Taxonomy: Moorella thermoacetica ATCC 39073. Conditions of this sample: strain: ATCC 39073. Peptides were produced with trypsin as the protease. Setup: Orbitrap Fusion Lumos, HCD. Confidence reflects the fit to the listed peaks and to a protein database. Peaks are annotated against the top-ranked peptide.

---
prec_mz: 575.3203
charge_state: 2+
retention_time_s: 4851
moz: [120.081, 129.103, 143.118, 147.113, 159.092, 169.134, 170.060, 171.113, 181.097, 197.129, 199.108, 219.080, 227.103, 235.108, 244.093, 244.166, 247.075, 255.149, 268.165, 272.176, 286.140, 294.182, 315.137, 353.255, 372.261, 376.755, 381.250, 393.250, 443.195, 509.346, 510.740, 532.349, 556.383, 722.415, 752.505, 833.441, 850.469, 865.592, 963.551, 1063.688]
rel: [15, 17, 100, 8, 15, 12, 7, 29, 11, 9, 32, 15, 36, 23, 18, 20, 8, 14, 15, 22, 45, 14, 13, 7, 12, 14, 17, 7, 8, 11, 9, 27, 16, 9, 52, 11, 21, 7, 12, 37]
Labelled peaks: 120.081: immonium F, 129.103: y1-H2O+, 147.113: y1+, 159.092: immonium W, 272.176: a2+, 393.250: y3+, 722.415: y6+, 833.441: y7-NH3+, 850.469: y7+, 963.551: y8+
Interpretation: WLQTDIFVK - high
Modifications: none
Chemical formula: C56H84N12O14
Calculated monoisotopic mass: 1148.6230 Da
Backbone bonds with an ion: 5 of 8
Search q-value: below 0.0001
Species: Moorella thermoacetica
Residues the ladder does not order: T4-I6, F7-V8
Probable second peptide in the scan: GIDFPEPTLPVAIKPK (3+, m/z 574.67): 171.113: b2+, 244.166: y2+, 286.140: b3+, 372.261: y3+, 556.383: y5+, 752.505: y7+, 865.592: y8+, 1063.688: y10+